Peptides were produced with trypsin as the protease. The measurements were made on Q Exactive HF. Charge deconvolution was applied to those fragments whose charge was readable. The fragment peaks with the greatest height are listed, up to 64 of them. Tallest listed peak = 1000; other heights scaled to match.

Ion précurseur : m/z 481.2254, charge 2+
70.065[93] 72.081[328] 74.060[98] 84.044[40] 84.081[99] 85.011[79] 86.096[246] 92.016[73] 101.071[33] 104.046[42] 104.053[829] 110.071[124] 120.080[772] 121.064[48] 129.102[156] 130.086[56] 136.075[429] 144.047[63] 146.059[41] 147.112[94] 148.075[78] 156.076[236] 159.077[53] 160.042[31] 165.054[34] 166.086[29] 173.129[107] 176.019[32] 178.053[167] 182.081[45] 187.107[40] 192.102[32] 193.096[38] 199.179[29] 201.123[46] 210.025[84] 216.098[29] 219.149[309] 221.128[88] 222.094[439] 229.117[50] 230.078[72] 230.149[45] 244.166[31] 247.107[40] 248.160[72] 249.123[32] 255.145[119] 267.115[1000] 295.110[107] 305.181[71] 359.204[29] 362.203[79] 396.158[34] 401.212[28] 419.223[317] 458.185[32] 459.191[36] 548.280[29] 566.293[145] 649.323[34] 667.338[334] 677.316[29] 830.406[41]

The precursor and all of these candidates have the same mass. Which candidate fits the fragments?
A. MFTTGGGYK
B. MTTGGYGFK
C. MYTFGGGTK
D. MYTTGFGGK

Selected: C, MYTFGGGTK.

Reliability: almost certain, 99%
What each peak is: y1 at 147.112; y2 at 248.160; y3 at 305.181; y4 at 362.203; y5 at 419.223; y6 at 566.293; y7 at 667.338; y8 at 830.406; b2 at 295.110; b3 at 396.158; y1-H2O at 129.102; y1-NH3 at 130.086; y2-H2O at 230.149; y5-H2O at 401.212; y6-H2O at 548.280; y7-H2O at 649.323; a2 at 267.115; int. GT at 159.077; int. GGT at 216.098; int. TF-CO at 221.128; int. TF at 249.123; immonium T at 74.060; immonium K-NH3 at 84.081; immonium M at 104.053; immonium F at 120.080; immonium Y at 136.075